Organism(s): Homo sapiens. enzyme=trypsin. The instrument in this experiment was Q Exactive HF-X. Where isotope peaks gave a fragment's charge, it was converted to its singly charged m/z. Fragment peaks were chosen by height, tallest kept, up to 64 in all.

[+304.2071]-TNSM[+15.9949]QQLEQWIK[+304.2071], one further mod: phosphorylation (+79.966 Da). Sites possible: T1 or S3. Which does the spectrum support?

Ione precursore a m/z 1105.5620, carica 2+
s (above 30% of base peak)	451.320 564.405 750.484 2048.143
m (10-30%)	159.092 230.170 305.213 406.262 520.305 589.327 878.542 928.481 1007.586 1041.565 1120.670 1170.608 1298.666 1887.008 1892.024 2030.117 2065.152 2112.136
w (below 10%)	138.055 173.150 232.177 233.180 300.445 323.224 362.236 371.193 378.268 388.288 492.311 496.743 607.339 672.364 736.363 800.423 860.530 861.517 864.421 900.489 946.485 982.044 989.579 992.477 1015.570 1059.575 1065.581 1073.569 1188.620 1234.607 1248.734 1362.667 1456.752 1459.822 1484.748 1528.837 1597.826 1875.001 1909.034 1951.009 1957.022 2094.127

There is a fit between b1 at 406.262 and b2 at 520.305 and S3, and none between b1 at 406.262 and b2 at 520.305 and T1. The modification is on S3: [+304.2071]-TNS[+79.9663]M[+15.9949]QQLEQWIK[+304.2071].

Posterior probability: 99%
Interpreted peaks:
451.320	y1
564.405	y2
750.484	y3
878.542	y4
1007.586	y5
1120.670	y6
1248.734	y7
406.262	b1
520.305	b2
860.530	y4-H2O
861.517	y4-NH3
989.579	y5-H2O
1459.822	y9-CH4SO
589.327	b3-H3PO4
736.363	b4-H3PO4
864.421	b5-H3PO4
992.477	b6-H3PO4
1234.607	b8-H3PO4
1362.667	b9-H3PO4
378.268	a1
492.311	a2
1073.569	prec-CH4SO++
371.193	internal-QLE
159.092	Imm-W
305.213	cleaved tag